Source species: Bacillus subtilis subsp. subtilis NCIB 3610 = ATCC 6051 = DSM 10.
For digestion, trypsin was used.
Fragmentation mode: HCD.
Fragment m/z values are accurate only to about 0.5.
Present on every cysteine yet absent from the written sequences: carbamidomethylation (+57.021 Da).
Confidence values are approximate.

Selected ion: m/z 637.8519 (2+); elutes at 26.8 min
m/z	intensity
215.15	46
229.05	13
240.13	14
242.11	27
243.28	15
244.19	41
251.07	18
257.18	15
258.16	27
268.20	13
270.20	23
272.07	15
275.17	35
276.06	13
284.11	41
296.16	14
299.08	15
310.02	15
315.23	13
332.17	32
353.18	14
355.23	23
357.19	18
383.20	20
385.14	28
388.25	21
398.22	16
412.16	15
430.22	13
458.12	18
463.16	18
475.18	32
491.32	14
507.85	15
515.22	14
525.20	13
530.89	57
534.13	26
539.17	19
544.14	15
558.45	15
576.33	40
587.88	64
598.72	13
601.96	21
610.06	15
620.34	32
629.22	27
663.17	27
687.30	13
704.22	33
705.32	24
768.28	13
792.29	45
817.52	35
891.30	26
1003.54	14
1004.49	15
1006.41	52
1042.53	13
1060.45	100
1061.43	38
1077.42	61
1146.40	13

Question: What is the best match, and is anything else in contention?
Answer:
  DVGGELQTSIKK | secure

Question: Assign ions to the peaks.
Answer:
- 1060.45: y10
- 530.89: y10++
- 215.15: b2
- 244.19: a3
- 576.33: y5
- 1061.43: y10 13C
- 817.52: y7
- 275.17: y2
- 704.22: y6
- 475.18: y4
- 258.16: y2-NH3
- 388.25: y3
- 458.12: b5
- 257.18: y2-H2O
- 272.07: b3
- 1003.54: y9
- 430.22: a5
- 1042.53: y10-H2O

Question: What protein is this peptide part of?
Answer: Uncharacterized membrane protein YhaH (yhaH, O07516), residues 75 to 86.

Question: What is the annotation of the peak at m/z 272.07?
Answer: The ion b3 gives the peak at m/z 272.07; it corresponds to the first 3 residues (DVG), charge 1+.